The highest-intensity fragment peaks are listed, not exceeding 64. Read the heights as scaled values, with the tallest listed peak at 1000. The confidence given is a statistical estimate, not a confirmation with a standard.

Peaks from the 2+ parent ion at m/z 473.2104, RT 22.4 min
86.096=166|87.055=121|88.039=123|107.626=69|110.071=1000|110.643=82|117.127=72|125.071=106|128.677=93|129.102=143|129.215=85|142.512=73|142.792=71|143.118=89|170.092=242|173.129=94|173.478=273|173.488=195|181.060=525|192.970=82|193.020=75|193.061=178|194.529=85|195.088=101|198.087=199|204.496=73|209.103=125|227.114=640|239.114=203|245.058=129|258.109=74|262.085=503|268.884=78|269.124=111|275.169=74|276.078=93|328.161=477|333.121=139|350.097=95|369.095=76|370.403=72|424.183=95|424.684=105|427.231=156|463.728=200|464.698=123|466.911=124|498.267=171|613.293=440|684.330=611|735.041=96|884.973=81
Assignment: NM[+15.9949]ADAVTHA
Chance of being right: 99%
Runners-up: n/a
Formula: C37H60N12O15S; Precursor mass error: +4.3 ppm; Intensity explained: 56%; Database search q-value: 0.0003; Protein: Golgi-specific brefeldin A-resistance guanine nucleotide exchange factor 1 (GBF1, Q92538); Protein positions: 111-119; Taxon: Homo sapiens; Observed mass: 944.406 Da
Fragment matches: y(2) (227.114), y(3) (328.161), y(4) (427.231), y(5) (498.267), y(6) (613.293), y(7) (684.330), b(2) (262.085), b(3) (333.121), y(2)-18 (209.103), b(2)-64 (198.087), b(2)-17 (245.058), b(3)-64 (269.124), a(1) (87.055), p-17^2 (464.698), int. TH (239.114), int. ADA (258.109), imm D (88.039), imm H (110.071)

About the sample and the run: This sample is of Homo sapiens origin. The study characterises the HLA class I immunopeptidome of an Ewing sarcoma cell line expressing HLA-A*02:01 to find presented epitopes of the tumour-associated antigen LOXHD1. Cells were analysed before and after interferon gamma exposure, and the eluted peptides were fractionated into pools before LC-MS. Recorded for this sample: run type: fraction series; strain: SK-N-MC expressing HLA-A*02:01; material: cells; health: Ewing sarcoma; treatment: interferon gamma; dose: 100 IU/mL; time: 24 h; extract: HLA class I peptides (bb7.2 immunoprecipitation); fraction: 2. Digestion enzyme: none used. Spectra from Orbitrap Fusion, fragmentation method HCD.